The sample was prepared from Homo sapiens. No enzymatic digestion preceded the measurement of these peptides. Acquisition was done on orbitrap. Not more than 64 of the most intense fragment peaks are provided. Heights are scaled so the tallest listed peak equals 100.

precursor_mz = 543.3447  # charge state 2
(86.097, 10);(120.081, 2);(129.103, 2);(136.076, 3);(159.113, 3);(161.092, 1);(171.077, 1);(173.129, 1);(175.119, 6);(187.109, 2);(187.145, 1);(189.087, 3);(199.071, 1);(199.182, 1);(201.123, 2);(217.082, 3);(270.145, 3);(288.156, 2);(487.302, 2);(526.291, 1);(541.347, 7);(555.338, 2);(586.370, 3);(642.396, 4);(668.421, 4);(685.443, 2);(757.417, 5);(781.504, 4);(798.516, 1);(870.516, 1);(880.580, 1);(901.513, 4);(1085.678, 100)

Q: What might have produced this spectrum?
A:
  STVLLQRLR (prob. 0.99)

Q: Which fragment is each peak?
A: 175.119 = y1 +R; 685.443 = y5; 189.087 = b2 +ST; 288.156 = b3 +V; 555.338 = y4-NH3; 668.421 = y5-NH3; 781.504 = y6-NH3; 880.580 = y7-NH3; 171.077 = b2-H2O; 270.145 = b3-H2O; 161.092 = a2; 1085.678 = prec; 86.097 = immonium L/I

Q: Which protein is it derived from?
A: E3 SUMO-protein ligase PIAS1 (PIAS1, O75925), residues 290 to 298.

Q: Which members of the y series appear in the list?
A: y1 and y5.